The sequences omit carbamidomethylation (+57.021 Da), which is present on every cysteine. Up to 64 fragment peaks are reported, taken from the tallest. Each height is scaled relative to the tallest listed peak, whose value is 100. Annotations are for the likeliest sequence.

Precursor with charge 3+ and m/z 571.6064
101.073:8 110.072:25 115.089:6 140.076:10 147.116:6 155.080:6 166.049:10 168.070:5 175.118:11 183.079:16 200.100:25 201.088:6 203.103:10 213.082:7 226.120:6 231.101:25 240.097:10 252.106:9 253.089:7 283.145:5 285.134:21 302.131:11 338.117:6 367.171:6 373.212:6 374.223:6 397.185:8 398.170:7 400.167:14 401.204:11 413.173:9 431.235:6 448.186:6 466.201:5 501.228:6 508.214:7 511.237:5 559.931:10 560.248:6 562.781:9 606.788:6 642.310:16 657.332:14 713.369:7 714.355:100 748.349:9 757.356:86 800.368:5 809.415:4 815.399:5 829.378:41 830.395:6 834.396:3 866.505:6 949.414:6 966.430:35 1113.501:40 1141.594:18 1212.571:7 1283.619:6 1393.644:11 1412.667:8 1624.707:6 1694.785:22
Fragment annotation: y6 at 714.355 | y13++ at 757.356 | y7 at 829.378 | y9 at 1113.501 | y8 at 966.430 | imm. H at 110.072 | b2 at 200.100 | internal FH at 285.134 | b2-NH3 at 183.079 | y11++ at 642.310 | y5 at 657.332 | y1 at 175.118 | internal TEAV at 401.204 | b4-NH3 at 413.173 | y13-H2O++ at 748.349 | y12 at 1412.667 | y10 at 1212.571 | y14-NH3 at 1624.707 | internal GP at 155.080 | y11 at 1283.619 | internal EA at 201.088 | y3 at 431.235 | b5 at 501.228 | y10++ at 606.788 | y8-NH3 at 949.414 | b3-H2O at 283.145
Sequence: AQTEAVFHDGPQ(deam)QQR
Probability correct: 90%
Mods: deamidation on Q12
Elemental formula: C72H109N23O26
Theoretical neutral mass: 1711.7914 Da
Cleavages seen: 11 of 14
Neutral mass: 1711.797 Da

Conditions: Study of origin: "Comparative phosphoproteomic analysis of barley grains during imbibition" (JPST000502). Experimental condition: organism: Hordeum vulgare; strain: Golden Promise; material: embryo; extract: phosphopeptide enrichment (HAMMOC, titania). Proteolysis was carried out with trypsin. Instrument of acquisition: TripleTOF 5600.